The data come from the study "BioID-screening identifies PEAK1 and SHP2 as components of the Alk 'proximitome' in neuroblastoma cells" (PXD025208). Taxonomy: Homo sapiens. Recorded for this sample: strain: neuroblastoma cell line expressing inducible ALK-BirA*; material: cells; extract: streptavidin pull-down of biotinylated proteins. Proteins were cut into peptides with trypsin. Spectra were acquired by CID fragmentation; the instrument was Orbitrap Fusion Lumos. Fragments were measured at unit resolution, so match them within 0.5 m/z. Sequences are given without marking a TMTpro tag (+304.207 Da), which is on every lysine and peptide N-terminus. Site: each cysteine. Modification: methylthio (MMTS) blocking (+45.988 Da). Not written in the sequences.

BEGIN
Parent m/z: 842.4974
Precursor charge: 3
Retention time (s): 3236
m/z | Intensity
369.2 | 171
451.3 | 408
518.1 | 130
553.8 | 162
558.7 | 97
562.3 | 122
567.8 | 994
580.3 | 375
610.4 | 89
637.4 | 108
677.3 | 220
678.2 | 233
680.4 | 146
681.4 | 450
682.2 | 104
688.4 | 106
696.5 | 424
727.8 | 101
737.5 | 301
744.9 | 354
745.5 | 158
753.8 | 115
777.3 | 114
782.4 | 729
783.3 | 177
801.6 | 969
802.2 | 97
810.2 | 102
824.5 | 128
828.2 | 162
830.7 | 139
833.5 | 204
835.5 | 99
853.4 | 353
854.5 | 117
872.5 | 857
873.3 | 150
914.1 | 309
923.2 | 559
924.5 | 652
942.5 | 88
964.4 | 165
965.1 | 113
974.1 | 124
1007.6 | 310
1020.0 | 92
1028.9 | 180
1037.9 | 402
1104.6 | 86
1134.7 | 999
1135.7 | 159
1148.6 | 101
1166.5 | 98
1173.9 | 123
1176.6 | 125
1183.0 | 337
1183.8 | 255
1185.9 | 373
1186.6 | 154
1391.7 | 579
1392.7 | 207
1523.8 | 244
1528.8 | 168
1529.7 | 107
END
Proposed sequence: KPNSVPQELAATTEK (0.99)
Mods: only the fixed ones; Theoretical neutral mass: 2524.4682 Da; Matched intensity: 68%; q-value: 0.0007; From protein: LIM and calponin homology domains-containing protein 1 (LIMCH1, Q9UPQ0); Taxon: Homo sapiens
Labelled peaks: 369.2 is b1++, 451.3 is y1, 562.3 is y2-H2O, 567.8 is b5++, 580.3 is y2, 680.4 is b7++, 681.4 is y3, 682.2 is y3 iso1, 696.5 is y10++, 737.5 is b1, 744.9 is b8++, 782.4 is y4, 783.3 is y4 iso1, 801.6 is b9++, 835.5 is y5-H2O, 853.4 is y5, 854.5 is y5 iso1, 872.5 is b11++, 914.1 is b12-H2O++, 923.2 is b12++, 924.5 is y6, 1007.6 is a4, 1037.9 is b14++, 1134.7 is b5, 1135.7 is b5 iso1, 1148.6 is y8-H2O, 1166.5 is y8, 1391.7 is y10, 1392.7 is y10 iso1